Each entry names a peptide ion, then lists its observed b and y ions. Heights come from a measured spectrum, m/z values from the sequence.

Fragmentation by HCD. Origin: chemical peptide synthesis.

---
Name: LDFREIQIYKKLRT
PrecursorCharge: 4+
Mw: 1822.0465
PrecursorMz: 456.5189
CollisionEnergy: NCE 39
ms2:
- [120.066, 2, "y1+"]
- [229.118, 10, "b2+"]
- [259.176, 2, "y4++"]
- [266.648, 1, "b4++"]
- [276.167, 12, "y2+"]
- [323.224, 15, "y5++"]
- [331.169, 5, "b5++"]
- [389.251, 48, "y3+"]
- [404.756, 17, "y6++"]
- [451.740, 1, "b7++"]
- [461.298, 5, "y7++"]
- [483.296, 3, "y11+++"]
- [517.346, 100, "y4+"]
- [525.327, 2, "y8++"]
- [532.319, 22, "y12+++"]
- [570.661, 13, "y13+++"]
- [581.869, 1, "y9++"]
- [645.441, 73, "y5+"]
- [661.330, 40, "b5+"]
- [717.909, 1, "b11++"]
- [724.441, 1, "y11++"]
- [774.414, 2, "b6+"]
- [808.504, 51, "y6+"]
- [902.473, 14, "b7+"]
- [921.588, 13, "y7+"]
- [1049.647, 2, "y8+"]

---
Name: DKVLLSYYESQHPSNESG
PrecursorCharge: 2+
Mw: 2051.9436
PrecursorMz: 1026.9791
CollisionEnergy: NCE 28
ms2:
- [244.129, 47, "b2+"]
- [343.198, 68, "b3+"]
- [456.282, 56, "b4+"]
- [569.366, 64, "b5+"]
- [590.242, 100, "y6+"]
- [656.398, 19, "b6+"]
- [727.301, 35, "y7+"]
- [819.461, 15, "b7+"]
- [881.426, 8, "b15++"]
- [942.391, 30, "y9+"]
- [945.947, 28, "b16++"]
- [969.466, 24, "y17++"]
- [982.524, 15, "b8+"]
- [989.463, 13, "b17++"]
- [1071.434, 28, "y10+"]
- [1111.567, 11, "b9+"]
- [1234.497, 34, "y11+"]
- [1326.658, 5, "b11+"]
- [1397.560, 17, "y12+"]
- [1463.717, 15, "b12+"]
- [1484.592, 33, "y13+"]
- [1597.677, 5, "y14+"]

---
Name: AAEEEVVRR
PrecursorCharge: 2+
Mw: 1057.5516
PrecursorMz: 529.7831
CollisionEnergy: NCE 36
ms2:
- [143.081, 60, "b2+"]
- [175.119, 100, "y1+"]
- [265.182, 25, "y4++"]
- [272.124, 24, "b3+"]
- [329.703, 44, "y5++"]
- [331.220, 7, "y2+"]
- [394.225, 68, "y6++"]
- [401.167, 12, "b4+"]
- [430.288, 12, "y3+"]
- [458.746, 47, "y7++"]
- [494.265, 44, "y8++"]
- [529.357, 19, "y4+"]
- [629.278, 7, "b6+"]
- [658.399, 18, "y5+"]
- [728.346, 2, "b7+"]
- [787.442, 16, "y6+"]
- [884.447, 34, "b8+"]
- [916.485, 10, "y7+"]
- [987.522, 1, "y8+"]

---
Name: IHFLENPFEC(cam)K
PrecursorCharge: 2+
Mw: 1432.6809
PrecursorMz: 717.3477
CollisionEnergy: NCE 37
ms2:
- [147.113, 9, "y1+"]
- [251.150, 100, "b2+"]
- [307.143, 47, "y2+"]
- [377.698, 1, "b6++"]
- [398.219, 48, "b3+"]
- [426.224, 2, "b7++"]
- [436.186, 15, "y3+"]
- [511.303, 3, "b4+"]
- [583.254, 7, "y4+"]
- [640.345, 4, "b5+"]
- [660.806, 4, "y10++"]
- [680.307, 57, "y5+"]
- [754.388, 13, "b6+"]
- [794.350, 13, "y6+"]
- [923.393, 7, "y7+"]
- [1036.477, 13, "y8+"]
- [1183.545, 15, "y9+"]

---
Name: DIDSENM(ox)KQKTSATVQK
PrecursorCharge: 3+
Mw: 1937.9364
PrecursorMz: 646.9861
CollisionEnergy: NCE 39
ms2:
- [138.089, 4, "y2++"]
- [147.113, 62, "y1+"]
- [229.118, 100, "b2+"]
- [275.171, 81, "y2+"]
- [344.145, 39, "b3+"]
- [374.240, 34, "y3+"]
- [431.177, 5, "b4+"]
- [431.753, 3, "y8++"]
- [475.287, 28, "y4+"]
- [546.325, 14, "y5+"]
- [559.830, 5, "y10++"]
- [633.348, 39, "y11++"]
- [633.357, 39, "y6+"]
- [690.369, 14, "y12++"]
- [734.404, 42, "y7+"]
- [798.406, 23, "y14++"]
- [855.920, 26, "y15++"]
- [862.499, 29, "y8+"]
- [990.558, 18, "y9+"]
- [1118.653, 15, "y10+"]